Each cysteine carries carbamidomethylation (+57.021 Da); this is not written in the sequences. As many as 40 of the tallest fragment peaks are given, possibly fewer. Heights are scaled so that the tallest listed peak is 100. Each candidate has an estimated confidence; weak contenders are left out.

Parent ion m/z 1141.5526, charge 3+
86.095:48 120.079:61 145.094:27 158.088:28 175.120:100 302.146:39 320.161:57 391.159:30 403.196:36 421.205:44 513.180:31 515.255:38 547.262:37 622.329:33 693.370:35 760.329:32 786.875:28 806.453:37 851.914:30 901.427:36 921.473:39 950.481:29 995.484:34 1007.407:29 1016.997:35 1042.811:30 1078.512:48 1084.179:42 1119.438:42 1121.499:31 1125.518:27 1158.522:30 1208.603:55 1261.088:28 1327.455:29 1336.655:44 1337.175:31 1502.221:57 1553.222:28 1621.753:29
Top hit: TAFTSGDAGSIFNVAGALVLNTADDADLASNFVR with a sodium ion in place of a proton (+21.982 Da); the site is not settled 0.40
Measured neutral mass: 3421.636 Da
Peaks accounted for:
- imm(L/I), 86.095
- imm(F), 120.079
- y1, 175.120
- b3-H2O, 302.146
- b3, 320.161
- b4-H2O, 403.196
- b4, 421.205
- b6-H2O, 547.262
- y5, 622.329
- y6, 693.370
- y7, 806.453
- y16-H2O^2+, 851.914
- y8, 921.473
- y15, 1621.753

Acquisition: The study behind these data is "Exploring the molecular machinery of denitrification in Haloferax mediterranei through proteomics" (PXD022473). In terms of species, the sample is from Haloferax mediterranei ATCC 33500. Conditions of this sample: strain: R-4 (ATCC 33500); material: membrane fraction (detergent micelles); genotype: wild type; treatment: anaerobic with 50 mM nitrate (denitrifying); time: 6 days anaerobic incubation; medium: 20% salt water with 0.5% yeast extract; extract: Triton X-100 solubilised membrane proteins; method: reversed-phase peptide LC, positive ESI QTOF, Auto MS/MS. The protease used was trypsin. Fragmentation used: CID.